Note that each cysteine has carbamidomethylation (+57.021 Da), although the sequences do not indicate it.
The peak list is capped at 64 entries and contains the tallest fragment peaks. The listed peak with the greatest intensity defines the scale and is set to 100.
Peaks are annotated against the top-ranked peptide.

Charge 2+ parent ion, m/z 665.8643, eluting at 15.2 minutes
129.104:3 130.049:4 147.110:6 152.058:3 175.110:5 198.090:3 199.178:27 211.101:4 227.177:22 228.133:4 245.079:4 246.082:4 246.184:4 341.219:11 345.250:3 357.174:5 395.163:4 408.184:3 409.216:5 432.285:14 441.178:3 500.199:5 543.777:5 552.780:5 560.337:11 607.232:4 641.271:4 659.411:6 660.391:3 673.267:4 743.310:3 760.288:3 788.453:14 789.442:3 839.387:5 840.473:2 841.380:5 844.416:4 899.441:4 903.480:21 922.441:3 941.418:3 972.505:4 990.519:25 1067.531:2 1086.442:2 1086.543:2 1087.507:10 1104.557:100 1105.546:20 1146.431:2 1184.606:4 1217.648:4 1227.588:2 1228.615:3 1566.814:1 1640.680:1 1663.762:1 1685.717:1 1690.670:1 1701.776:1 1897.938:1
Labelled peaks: 147.110 (y1 +K), 246.184 (y2 +V), 345.250 (y3 +V), 432.285 (y4 +S), 560.337 (y5 +Q), 659.411 (y6 +V), 788.453 (y7 +E), 903.480 (y8 +D), 990.519 (y9 +S), 1104.557 (y10 +N), 552.780 (y10 2+), 1217.648 (y11 +I), 227.177 (b2 +LI), 341.219 (b3 +N), 899.441 (b8), 1184.606 (b11 +SVV), 972.505 (y9-H2O), 1086.543 (y10-H2O), 1087.507 (y10-NH3), 543.777 (y10-H2O 2+), 1067.531 (b10-H2O), 199.178 (a2), 228.133 (internal-IN), 245.079 (internal-DE), 357.174 (internal-EVQ)
ID: LINSDEVQSVVK
Reliability: 0.75
Runners-up: IINSDEVQSVVK (prob. 0.20)
Neutral mass: 1329.714 Da

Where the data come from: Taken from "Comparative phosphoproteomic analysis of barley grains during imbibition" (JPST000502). The sample: organism: Hordeum vulgare; strain: Golden Promise; material: embryo; extract: phosphopeptide enrichment (HAMMOC, titania). The protein sample was treated with trypsin for digestion. Instrument | TripleTOF 5600.